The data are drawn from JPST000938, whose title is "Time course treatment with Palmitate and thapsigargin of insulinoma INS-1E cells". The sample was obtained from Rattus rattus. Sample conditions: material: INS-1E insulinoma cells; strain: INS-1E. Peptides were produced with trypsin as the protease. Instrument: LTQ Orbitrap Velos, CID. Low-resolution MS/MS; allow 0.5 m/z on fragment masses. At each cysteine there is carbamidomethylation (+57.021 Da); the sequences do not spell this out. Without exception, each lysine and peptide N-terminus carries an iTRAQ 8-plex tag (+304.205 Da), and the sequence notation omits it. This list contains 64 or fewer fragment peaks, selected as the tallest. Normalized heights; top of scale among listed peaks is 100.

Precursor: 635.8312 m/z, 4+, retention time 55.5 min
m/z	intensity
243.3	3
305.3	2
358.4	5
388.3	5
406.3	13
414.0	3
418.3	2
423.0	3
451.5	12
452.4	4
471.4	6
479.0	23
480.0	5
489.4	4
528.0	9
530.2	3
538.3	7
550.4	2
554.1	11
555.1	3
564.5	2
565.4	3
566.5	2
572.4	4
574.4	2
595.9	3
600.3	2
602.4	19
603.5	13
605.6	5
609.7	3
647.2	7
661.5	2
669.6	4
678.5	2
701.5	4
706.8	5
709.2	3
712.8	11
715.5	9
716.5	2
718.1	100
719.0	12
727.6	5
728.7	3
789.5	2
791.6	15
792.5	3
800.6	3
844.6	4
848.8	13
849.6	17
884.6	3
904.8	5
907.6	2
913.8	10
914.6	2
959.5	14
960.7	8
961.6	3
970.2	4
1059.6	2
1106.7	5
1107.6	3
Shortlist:
  TPVLEDFPQNDDEKER, probability 0.99
Modified residues: only the fixed ones
Monoisotopic mass: 2539.3016 Da
Matched intensity: 58%
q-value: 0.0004
Source protein: Condensin complex subunit 2 (Ncaph, A0A8I5ZVL6)
Observed mass: 2539.296 Da
Ions assigned:
- 406.3: b(1)
- 479.0: y(9) 3+
- 528.0: y(10) 3+
- 554.1: b(7) 2+
- 574.4: a(3)
- 602.4: b(3) or b(8) 2+
- 712.8: y(15) 3+
- 715.5: b(4)
- 716.5: b(4) isotope
- 718.1: y(9) 2+
- 791.6: y(10) 2+
- 844.6: b(5)
- 848.8: y(11) 2+
- 913.8: y(12) 2+
- 959.5: b(6)
- 960.7: b(6) isotope
- 1106.7: b(7)
- 1107.6: b(7) isotope